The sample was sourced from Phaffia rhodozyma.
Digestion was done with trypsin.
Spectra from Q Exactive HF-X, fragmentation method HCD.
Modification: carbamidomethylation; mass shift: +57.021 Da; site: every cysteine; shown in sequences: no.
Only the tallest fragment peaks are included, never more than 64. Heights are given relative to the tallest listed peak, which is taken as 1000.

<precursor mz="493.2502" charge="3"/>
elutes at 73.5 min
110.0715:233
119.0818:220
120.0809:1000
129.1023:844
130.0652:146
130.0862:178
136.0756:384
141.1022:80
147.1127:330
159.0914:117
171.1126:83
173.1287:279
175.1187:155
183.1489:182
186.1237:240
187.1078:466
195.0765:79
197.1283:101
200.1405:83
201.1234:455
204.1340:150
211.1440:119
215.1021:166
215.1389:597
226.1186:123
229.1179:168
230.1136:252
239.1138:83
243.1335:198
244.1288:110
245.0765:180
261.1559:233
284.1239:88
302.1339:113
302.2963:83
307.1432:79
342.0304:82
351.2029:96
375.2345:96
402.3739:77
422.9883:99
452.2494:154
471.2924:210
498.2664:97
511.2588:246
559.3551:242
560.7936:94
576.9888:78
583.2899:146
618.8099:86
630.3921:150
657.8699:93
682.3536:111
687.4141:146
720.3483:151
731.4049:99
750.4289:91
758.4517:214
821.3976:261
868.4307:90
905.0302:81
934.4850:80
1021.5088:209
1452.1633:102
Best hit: LEDVSITHMTFGK [99%]
Chemical formula: C65H104N16O21S
Calculated monoisotopic mass: 1476.7283 Da
Error: +0.3 ppm
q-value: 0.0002
Source protein: Polyadenylate-binding protein (A0A0F7ST56)
Position in protein: 165-177
Neutral mass: 1476.729 Da
Stretches of unproven order: L1-E2
Peak annotations:
* 110.07 = imm. H
* 120.08 = imm. F
* 129.10 = y1-H2O
* 130.09 = y1-NH3
* 147.11 = y1
* 186.12 = y2-H2O
* 187.11 = y2-NH3
* 204.13 = y2
* 215.14 = a2
* 243.13 = b2
* 284.12 = int. DVS-H2O
* 302.13 = int. DVS
* 351.20 = y3
* 452.25 = y4
* 511.26 = y9++
* 560.79 = y10++
* 583.29 = y5
* 720.35 = y6
* 821.40 = y7
* 934.49 = y8
* 1021.51 = y9